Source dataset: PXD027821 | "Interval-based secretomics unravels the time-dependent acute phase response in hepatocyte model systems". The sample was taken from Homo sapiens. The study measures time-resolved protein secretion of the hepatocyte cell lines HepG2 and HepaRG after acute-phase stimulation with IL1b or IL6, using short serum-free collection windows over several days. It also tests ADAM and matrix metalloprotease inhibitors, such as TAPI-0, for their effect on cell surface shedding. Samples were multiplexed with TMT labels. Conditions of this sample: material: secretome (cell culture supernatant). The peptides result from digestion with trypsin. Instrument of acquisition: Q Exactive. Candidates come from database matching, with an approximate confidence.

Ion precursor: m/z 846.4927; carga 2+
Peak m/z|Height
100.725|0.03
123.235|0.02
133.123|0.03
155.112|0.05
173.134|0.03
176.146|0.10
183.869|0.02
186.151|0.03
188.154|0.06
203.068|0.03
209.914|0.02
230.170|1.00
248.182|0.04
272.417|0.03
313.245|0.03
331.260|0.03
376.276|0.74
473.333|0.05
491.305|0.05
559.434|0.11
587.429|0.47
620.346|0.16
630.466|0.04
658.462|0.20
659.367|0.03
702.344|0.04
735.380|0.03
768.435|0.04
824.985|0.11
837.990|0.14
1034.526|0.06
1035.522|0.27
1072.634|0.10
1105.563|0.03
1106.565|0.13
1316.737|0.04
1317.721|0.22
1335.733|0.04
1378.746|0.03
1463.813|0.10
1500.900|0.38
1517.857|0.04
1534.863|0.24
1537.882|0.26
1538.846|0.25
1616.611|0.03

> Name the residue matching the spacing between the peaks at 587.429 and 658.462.
The residue matching the gap of 71.033 is alanine (A), residue mass 71.037.

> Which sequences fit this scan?
  [TMT6plex]-K[TMT6plex]APTTDEDK[TMT6plex] [near certain]

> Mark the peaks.
whole tag at 230.170; y1 at 376.276; y2 at 491.305; a1 at 559.434; b1 at 587.429; y3 at 620.346; a2 at 630.466; b2 at 658.462; y4 at 735.380; parent-NH3++ at 837.990; y7 at 1034.526; b6 at 1072.634; y8 at 1105.563

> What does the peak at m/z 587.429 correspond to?
The ion b1 gives the peak at m/z 587.429; it corresponds to the first residue (K), charge 1+.

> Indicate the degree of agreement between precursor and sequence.
Referenced to the computed m/z of 846.4928, the error is -0.1 ppm.

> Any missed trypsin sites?
Missed after K1; count 1.

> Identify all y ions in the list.
y1, y2, y3, y4, y7 and y8.